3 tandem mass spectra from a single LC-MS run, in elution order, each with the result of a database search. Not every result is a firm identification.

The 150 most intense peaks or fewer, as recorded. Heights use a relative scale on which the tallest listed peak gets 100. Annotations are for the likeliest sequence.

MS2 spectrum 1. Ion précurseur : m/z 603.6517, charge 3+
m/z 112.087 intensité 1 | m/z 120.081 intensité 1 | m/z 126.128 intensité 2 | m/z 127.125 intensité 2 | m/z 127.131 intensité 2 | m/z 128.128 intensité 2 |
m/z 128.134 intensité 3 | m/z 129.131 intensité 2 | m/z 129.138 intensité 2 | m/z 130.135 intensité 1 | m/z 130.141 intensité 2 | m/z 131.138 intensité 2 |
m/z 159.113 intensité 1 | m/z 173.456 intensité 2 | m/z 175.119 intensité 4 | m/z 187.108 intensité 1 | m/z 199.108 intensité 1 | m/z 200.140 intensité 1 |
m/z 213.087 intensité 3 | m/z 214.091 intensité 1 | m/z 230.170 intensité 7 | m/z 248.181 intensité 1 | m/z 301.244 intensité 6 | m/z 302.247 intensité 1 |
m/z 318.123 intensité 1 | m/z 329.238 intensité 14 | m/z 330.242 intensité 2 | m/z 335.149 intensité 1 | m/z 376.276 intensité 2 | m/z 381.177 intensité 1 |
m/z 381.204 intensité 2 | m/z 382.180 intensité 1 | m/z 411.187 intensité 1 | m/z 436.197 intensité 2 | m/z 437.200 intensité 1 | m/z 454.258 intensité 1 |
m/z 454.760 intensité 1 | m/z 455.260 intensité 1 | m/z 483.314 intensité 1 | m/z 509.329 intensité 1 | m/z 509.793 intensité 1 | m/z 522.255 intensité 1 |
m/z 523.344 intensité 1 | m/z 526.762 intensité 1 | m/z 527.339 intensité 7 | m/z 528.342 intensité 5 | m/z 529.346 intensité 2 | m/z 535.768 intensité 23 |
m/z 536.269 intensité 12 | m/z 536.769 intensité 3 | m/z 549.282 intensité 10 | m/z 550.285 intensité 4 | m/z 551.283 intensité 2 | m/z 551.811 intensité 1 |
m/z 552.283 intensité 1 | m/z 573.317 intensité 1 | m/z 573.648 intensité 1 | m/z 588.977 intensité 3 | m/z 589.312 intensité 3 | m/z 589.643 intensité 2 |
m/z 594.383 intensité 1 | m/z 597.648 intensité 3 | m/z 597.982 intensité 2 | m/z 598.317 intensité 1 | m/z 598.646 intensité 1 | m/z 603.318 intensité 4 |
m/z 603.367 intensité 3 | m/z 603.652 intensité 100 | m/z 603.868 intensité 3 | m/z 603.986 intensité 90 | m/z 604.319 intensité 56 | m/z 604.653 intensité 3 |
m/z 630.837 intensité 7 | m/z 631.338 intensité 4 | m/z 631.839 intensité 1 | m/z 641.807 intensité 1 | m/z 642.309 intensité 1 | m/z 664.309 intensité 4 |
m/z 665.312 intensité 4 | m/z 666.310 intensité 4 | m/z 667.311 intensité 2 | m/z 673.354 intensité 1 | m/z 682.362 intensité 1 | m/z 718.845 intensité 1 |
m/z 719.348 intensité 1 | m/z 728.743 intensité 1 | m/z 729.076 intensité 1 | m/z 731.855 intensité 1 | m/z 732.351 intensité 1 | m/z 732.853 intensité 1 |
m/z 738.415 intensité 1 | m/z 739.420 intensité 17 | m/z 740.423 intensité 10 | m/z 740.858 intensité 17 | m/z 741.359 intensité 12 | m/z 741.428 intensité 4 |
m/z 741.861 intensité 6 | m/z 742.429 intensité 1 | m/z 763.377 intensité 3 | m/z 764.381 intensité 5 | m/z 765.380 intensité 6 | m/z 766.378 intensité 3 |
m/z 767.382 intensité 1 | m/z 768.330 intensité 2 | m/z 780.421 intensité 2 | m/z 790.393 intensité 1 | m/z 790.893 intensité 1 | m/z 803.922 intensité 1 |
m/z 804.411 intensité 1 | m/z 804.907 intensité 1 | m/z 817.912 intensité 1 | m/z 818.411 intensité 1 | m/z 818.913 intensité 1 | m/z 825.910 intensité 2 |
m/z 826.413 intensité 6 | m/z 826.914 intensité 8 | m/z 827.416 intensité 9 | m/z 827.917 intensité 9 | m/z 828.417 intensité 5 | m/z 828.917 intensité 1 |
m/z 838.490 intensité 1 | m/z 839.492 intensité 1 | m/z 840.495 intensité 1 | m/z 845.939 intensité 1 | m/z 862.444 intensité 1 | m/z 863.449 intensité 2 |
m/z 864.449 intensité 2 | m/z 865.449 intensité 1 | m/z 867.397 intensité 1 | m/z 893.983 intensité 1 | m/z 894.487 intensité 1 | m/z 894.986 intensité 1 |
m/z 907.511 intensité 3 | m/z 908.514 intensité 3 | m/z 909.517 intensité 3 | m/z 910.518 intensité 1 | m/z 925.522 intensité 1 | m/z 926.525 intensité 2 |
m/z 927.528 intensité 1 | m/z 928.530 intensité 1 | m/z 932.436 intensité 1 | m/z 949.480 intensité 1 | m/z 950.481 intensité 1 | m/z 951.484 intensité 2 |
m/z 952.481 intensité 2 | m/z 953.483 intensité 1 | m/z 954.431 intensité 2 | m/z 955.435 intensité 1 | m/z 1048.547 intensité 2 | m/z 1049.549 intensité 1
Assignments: no assignments
Best hit: unassigned

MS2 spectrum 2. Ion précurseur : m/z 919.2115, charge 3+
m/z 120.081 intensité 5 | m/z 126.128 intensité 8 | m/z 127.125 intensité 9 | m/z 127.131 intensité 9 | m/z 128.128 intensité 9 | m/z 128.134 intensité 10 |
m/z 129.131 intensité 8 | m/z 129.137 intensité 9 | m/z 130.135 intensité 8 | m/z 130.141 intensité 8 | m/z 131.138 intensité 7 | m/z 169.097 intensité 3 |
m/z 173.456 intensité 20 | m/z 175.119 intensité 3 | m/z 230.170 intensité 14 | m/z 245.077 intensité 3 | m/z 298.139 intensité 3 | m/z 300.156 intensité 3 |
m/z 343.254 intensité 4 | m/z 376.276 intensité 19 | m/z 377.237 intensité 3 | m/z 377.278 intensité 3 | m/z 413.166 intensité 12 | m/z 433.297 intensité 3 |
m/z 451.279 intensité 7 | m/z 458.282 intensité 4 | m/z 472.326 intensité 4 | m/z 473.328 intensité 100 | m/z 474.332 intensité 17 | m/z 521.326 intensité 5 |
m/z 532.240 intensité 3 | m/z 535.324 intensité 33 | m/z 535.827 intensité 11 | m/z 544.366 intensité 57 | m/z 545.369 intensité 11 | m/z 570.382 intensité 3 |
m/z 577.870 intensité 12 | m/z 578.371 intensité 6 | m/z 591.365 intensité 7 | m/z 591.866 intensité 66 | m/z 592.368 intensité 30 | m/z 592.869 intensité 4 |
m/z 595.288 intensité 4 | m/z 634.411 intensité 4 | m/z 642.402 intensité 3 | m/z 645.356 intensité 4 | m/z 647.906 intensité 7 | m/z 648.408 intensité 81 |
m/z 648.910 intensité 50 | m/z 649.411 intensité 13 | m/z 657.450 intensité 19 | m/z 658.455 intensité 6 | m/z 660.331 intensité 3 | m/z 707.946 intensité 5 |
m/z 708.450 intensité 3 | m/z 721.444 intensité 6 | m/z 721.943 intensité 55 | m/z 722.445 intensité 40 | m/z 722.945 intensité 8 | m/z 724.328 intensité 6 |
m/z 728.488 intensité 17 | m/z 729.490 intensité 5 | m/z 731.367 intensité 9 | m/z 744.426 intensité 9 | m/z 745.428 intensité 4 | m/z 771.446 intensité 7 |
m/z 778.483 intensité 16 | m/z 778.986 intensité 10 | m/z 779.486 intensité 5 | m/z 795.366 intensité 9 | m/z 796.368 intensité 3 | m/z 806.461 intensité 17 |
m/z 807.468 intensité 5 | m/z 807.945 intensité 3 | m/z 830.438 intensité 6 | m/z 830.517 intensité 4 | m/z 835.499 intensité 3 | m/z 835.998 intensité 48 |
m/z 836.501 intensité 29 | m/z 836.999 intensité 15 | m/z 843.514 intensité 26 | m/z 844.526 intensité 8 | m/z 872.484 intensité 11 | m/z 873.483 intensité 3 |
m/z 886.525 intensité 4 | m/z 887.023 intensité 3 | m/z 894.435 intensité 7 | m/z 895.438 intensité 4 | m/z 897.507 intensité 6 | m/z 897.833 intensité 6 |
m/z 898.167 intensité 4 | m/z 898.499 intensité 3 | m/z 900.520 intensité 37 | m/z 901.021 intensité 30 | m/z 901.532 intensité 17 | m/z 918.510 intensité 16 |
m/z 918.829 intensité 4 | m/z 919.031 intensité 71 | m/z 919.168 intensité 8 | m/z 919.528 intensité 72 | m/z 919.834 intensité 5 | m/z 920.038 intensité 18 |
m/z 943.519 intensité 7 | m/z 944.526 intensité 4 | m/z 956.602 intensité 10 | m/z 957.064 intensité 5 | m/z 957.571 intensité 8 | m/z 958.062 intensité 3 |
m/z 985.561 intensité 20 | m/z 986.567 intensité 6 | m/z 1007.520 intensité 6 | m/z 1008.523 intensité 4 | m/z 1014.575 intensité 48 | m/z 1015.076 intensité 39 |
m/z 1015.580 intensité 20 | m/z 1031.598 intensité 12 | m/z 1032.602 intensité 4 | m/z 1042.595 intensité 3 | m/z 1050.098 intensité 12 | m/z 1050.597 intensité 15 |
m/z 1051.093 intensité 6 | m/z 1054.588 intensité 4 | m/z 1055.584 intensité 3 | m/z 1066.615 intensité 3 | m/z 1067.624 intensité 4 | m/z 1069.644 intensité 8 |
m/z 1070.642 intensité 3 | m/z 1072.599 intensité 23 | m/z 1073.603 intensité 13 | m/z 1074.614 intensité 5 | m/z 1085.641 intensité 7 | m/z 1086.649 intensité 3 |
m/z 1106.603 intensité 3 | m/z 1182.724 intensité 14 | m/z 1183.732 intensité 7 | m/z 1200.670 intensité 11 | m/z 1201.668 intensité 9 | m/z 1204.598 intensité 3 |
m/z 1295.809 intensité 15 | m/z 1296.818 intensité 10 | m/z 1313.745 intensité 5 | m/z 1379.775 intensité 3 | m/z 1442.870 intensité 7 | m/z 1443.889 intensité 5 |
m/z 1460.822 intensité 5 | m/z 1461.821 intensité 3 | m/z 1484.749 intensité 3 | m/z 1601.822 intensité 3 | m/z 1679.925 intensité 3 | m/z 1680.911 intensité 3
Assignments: 376.276 = y1+, 473.328 = y2+, 544.366 = y3+, 657.450 = y4+, 728.488 = y5+, 843.514 = y6+, 956.602 = y7+, 1085.641 = y8+, 1200.670 = y9+, 1313.745 = y10+, 1460.822 = y11+, 830.517 = b3+, 451.279 = b4++, 1069.644 = b6+, 535.324 = b6++, 1182.724 = b7+, 591.866 = b7++, 1295.809 = b8+, 648.408 = b8++, 1442.870 = b9+, 721.943 = b9++, 778.483 = b10++, 835.998 = b11++, 900.520 = b12++, 957.064 = b13++, 1014.575 = b14++, 1050.098 = b15++, 1067.624 = y8-H2O+, 169.097 = internal AP, 245.077 = internal DE, 300.156 = internal LDA, 120.081 = imm(F), 230.170 = cleaved tag, 126.128 = reporter, 127.125 = reporter, 127.131 = reporter, 128.128 = reporter, 128.134 = reporter, 129.131 = reporter, 129.137 = reporter, 130.135 = reporter, 130.141 = reporter, 131.138 = reporter, 377.278 = y1+ 13C, 474.332 = y2+ 13C, 535.827 = b6++ 13C, 545.369 = y3+ 13C, 592.368 = b7++ 13C, 592.869 = b7++ 13C2, 648.910 = b8++ 13C, 649.411 = b8++ 13C2, 658.455 = y4+ 13C, 722.445 = b9++ 13C, 722.945 = b9++ 13C2, 729.490 = y5+ 13C, 778.986 = b10++ 13C, 779.486 = b10++ 13C2, 836.501 = b11++ 13C, 836.999 = b11++ 13C2, 901.021 = b12++ 13C, 957.571 = b13++ 13C, 1015.076 = b14++ 13C, 1015.580 = b14++ 13C2, 1050.597 = b15++ 13C, 1051.093 = b15++ 13C2, 1070.642 = b6+ 13C, 1086.649 = y8+ 13C, 1183.732 = b7+ 13C, 1201.668 = y9+ 13C, 1296.818 = b8+ 13C, 1461.821 = y11+ 13C
Best hit: [+229.1629]-EK[+229.1629]NAPAIIFIDELDAIAPK[+229.1629] (95%)

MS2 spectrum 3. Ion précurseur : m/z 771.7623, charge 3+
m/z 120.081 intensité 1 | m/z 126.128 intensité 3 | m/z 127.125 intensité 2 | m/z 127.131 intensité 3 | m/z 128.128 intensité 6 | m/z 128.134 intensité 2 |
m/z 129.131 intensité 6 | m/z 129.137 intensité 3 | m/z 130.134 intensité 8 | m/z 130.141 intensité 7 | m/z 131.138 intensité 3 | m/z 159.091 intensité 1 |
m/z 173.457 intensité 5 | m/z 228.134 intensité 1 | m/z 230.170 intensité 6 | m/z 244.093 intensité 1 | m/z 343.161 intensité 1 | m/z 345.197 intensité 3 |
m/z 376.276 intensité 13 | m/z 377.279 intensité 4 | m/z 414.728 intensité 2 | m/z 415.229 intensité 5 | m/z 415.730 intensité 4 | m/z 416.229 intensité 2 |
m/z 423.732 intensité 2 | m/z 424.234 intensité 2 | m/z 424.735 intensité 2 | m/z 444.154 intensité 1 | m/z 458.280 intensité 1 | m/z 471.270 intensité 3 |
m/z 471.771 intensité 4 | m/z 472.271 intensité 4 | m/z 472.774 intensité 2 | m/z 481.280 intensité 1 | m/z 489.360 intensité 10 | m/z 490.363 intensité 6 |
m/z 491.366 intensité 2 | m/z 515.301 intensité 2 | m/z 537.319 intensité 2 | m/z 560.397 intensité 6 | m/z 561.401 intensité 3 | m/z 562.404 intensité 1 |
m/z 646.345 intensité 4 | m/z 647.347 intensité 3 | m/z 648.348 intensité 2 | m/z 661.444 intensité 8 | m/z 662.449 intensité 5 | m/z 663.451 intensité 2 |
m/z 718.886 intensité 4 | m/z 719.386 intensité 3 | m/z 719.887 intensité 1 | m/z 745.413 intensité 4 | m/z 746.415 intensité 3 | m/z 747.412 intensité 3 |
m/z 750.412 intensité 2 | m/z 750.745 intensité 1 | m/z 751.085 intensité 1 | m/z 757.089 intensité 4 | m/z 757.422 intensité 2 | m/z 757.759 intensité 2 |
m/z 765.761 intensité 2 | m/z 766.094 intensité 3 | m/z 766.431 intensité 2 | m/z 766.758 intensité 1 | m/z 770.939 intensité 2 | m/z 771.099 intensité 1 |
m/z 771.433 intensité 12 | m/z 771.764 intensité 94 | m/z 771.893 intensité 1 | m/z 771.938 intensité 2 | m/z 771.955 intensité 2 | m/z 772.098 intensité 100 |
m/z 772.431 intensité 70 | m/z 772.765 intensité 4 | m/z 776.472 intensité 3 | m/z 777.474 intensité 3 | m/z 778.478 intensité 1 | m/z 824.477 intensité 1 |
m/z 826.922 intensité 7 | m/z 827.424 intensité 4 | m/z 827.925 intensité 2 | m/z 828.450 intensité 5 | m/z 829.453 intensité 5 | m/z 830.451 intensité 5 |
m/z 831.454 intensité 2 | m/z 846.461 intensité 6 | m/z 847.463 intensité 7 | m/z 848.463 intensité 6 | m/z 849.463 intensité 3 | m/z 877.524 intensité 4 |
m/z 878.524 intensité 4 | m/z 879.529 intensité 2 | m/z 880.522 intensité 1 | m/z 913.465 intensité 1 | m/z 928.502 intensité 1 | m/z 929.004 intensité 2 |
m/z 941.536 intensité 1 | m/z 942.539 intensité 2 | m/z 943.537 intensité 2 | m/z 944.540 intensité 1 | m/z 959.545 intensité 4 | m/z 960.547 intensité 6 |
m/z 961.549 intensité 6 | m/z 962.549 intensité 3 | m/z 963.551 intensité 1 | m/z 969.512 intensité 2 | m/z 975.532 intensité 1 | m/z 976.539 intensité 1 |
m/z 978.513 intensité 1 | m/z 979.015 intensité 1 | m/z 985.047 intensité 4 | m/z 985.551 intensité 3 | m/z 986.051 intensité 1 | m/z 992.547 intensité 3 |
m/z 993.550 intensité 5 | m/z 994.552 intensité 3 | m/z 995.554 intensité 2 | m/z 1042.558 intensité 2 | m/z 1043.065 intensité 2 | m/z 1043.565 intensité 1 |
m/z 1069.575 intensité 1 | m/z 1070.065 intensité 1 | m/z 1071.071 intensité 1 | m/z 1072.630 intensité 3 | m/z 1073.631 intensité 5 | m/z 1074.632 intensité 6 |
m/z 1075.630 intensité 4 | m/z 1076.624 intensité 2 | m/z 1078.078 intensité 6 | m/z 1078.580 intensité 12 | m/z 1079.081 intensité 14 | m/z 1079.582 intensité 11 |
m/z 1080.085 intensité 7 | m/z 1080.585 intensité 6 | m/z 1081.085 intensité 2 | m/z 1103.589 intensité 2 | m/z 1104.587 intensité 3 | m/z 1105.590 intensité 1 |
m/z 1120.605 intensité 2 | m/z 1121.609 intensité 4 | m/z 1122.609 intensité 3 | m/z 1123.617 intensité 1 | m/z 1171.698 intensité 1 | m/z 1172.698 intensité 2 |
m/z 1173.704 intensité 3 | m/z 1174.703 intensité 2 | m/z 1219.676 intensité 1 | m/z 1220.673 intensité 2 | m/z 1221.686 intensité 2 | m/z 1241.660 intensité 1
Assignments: 376.276 = y1+, 489.360 = y2+, 560.397 = y3+, 661.444 = y4+, 776.472 = y5+, 877.524 = y6+, 1241.660 = y9+, 928.502 = y15++, 985.047 = y16++, 345.197 = b1+, 458.280 = b2+, 515.301 = b3+, 646.345 = b4+, 745.413 = b5+, 846.461 = b6+, 959.545 = b7+, 1072.630 = b8+, 1171.698 = b9+, 828.450 = b6-H2O+, 941.536 = b7-H2O+, 765.761 = precursor-H2O+++, 771.764 = precursor+++, 230.170 = cleaved tag, 126.128 = reporter, 127.125 = reporter, 127.131 = reporter, 128.128 = reporter, 128.134 = reporter, 129.131 = reporter, 129.137 = reporter, 130.134 = reporter, 130.141 = reporter, 131.138 = reporter, 377.279 = y1+ 13C, 490.363 = y2+ 13C, 491.366 = y2+ 13C2, 561.401 = y3+ 13C, 562.404 = y3+ 13C2, 647.347 = b4+ 13C, 648.348 = b4+ 13C2, 662.449 = y4+ 13C, 663.451 = y4+ 13C2, 746.415 = b5+ 13C, 747.412 = b5+ 13C2, 766.094 = precursor-H2O+++ 13C, 766.431 = precursor-H2O+++ 13C2, 777.474 = y5+ 13C, 778.478 = y5+ 13C2, 829.453 = b6-H2O+ 13C, 830.451 = b6-H2O+ 13C2, 831.454 = b6-H2O+ 13C3, 878.524 = y6+ 13C, 879.529 = y6+ 13C2, 929.004 = y15++ 13C, 985.551 = y16++ 13C, 986.051 = y16++ 13C2
Best hit: [+229.1629]-DLGMVTILVQDTDTALK[+229.1629] plus a sodium ion in place of a proton (+21.982 Da), site not determined (90%)

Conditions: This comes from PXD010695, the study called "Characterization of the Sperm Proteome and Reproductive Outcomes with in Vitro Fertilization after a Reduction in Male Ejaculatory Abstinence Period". The specimen is from Homo sapiens. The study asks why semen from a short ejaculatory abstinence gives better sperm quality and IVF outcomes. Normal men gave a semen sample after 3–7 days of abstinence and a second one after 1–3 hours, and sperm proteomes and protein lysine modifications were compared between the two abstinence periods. Sample details: material: sperm from semen; clinical group: normal. Protease: trypsin. MS2 spectra: HCD, acquired on Orbitrap Fusion.